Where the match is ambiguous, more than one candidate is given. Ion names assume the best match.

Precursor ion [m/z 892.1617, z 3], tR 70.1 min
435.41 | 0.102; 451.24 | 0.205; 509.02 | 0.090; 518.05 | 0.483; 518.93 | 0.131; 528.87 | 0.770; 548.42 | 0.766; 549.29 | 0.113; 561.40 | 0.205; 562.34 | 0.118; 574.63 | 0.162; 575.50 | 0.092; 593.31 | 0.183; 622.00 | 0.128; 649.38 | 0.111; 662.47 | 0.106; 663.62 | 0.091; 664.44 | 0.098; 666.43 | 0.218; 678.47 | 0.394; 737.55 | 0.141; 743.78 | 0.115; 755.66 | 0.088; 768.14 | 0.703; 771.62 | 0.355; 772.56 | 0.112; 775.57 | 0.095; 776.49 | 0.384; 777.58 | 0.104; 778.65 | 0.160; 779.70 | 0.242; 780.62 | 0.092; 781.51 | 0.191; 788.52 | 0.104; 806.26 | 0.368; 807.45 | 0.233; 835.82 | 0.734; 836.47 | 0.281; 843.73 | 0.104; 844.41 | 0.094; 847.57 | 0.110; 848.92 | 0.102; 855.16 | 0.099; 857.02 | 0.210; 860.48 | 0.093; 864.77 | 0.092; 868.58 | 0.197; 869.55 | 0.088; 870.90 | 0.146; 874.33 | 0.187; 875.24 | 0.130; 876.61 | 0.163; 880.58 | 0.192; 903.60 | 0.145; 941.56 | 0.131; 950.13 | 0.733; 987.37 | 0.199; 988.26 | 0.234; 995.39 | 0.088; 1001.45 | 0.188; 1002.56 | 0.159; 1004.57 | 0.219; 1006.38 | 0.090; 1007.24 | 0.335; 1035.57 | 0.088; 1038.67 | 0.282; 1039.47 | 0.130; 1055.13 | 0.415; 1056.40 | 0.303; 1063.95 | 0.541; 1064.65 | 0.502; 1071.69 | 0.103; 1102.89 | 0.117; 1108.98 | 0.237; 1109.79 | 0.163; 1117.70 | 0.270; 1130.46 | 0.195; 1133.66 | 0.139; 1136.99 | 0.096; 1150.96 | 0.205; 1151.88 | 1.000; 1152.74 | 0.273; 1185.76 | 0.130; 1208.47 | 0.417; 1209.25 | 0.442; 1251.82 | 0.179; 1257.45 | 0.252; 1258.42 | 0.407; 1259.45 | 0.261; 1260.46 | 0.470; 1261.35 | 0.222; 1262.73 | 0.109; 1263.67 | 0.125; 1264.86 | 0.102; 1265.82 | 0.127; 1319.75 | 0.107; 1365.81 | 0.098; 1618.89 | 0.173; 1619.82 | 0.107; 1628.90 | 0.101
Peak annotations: y1 +K[TMTpro] at 451.24; y2 +P at 548.42; y3 +N at 662.47; y4 +N at 776.49; y6 +ID at 1004.57; y7 +E at 1133.66; y8 +W at 1319.75; y11 +EGL at 1618.89; b1 +[TMTpro]-K[TMTpro] at 737.55; b4²⁺ +GFN[Deamidated] at 528.87; b5 +E at 1185.76; b6²⁺ +G at 622.00; b7²⁺ +L at 678.47; b8²⁺ +W at 771.62; b9²⁺ +E at 835.82; b11²⁺ +ID at 950.13; b12²⁺ +N at 1007.24; b13²⁺ +N at 1063.95; b4-H2O at 1038.67; b13-H2O²⁺ at 1055.13; y2+i at 549.29; y4+i at 777.58; b4-H2O+i at 1039.47; y11+i at 1619.82
Proposed sequence: [TMTpro]-K[TMTpro]GFN[Deamidated]EGLWEIDNNPK[TMTpro] (confidence 98%)
Mods: a TMTpro tag on the N-terminus, a TMTpro tag on K1, deamidation on N4 and a TMTpro tag on K15; Precursor mass error: +1.8 ppm; Explained intensity: 33%; Bonds covered: 11 of 14; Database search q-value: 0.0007; Protein: PC4 and SFRS1-interacting protein (PSIP1, O75475); Taxon: Homo sapiens; Precursor neutral mass: 2673.463 Da; Residues whose order the peaks leave open: G2-N4, I10-D11

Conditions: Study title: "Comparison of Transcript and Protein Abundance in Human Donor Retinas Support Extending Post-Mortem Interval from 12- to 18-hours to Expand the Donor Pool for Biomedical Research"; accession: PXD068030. The sample analysed here came from Homo sapiens. Sample conditions: material: retina (macular punch inferior to fovea); mixed in multiplex: post-mortem interval 12 h and 18 h, 7 donors; fraction: high pH fraction 30% acetonitrile. The proteins underwent trypsin digestion. Fragmentation: CID; instrument: Orbitrap Eclipse. Fragments were measured at unit resolution, so match them within 0.5 m/z.